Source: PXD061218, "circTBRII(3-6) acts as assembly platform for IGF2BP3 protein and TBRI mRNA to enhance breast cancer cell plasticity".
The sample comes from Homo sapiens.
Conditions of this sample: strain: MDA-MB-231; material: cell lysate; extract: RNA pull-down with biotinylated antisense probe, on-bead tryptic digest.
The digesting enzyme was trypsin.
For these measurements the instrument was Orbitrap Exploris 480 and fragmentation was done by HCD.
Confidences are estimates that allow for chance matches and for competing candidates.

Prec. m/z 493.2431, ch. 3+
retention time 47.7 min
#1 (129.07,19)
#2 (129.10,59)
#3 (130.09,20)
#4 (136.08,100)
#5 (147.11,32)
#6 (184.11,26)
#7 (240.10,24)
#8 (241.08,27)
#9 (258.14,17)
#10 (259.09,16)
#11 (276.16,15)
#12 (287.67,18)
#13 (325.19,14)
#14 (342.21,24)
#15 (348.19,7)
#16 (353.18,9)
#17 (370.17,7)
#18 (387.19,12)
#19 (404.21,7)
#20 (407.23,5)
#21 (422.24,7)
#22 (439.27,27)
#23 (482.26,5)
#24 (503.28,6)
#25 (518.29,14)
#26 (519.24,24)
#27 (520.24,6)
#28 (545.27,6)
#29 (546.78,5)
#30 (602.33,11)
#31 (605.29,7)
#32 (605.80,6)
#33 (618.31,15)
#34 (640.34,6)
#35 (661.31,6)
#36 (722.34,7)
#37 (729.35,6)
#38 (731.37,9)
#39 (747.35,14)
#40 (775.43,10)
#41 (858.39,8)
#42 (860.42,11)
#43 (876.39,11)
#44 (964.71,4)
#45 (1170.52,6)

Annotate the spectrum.
147.11 is y1; 276.16 is y2; 404.21 is y3; 519.24 is y4; 618.31 is y5; 747.35 is y6; 876.39 is y7; 342.21 is b3; 439.27 is b4; 602.33 is b5; 731.37 is b6; 860.42 is b7; 129.10 is y1-H2O; 130.09 is y1-NH3; 258.14 is y2-H2O; 387.19 is y3-NH3; 729.35 is y6-H2O; 858.39 is y7-H2O; 325.19 is b3-NH3; 422.24 is b4-NH3; 241.08 is int(EE-H2O); 259.09 is int(EE); 136.08 is immonium Y

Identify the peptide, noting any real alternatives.
KVNPYEEVDQEK
Match confidence: 99%

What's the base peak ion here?
The ion observed at m/z 136.08 is immonium Y. It represents the immonium ion of tyrosine.

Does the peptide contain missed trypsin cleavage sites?
1, on the C-terminal side of K1.